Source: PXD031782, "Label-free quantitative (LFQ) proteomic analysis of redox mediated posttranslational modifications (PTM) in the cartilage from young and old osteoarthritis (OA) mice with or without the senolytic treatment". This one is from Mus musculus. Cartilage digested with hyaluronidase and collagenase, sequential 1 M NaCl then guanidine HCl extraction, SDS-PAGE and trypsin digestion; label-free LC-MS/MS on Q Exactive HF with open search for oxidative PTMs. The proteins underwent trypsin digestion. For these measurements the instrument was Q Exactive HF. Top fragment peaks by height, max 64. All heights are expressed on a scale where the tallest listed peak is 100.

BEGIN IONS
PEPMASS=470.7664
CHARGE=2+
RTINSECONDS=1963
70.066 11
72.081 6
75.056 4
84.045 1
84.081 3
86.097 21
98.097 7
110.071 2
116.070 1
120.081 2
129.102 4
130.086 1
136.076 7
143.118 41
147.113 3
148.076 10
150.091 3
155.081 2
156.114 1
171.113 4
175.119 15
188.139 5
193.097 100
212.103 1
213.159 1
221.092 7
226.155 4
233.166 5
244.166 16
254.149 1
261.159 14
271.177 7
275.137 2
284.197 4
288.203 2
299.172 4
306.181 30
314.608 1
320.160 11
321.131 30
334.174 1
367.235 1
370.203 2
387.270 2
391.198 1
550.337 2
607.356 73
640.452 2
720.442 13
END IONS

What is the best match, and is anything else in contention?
{"[Carbamidomethyl]-YIGYVIR": 0.90}

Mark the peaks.
175.119 y1 | 288.203 y2 | 387.270 y3 | 550.337 y4 | 607.356 y5 | 720.442 y6 | 221.092 b1 | 334.174 b2 | 391.198 b3 | 271.177 y2-NH3 | 193.097 a1 | 306.181 a2 | 143.118 internal IG-CO | 171.113 internal IG | 213.159 internal VI | 320.160 internal GYV | 72.081 immonium V | 86.097 immonium L/I | 136.076 immonium Y

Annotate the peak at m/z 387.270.
The peak at m/z 387.270 is y3: the last 3 residues (VIR), charge 1+.

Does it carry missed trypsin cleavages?
Missed sites: 0.

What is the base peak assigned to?
m/z 193.097 is identified as a1, representing the first residue (Y), charge 1+, minus CO.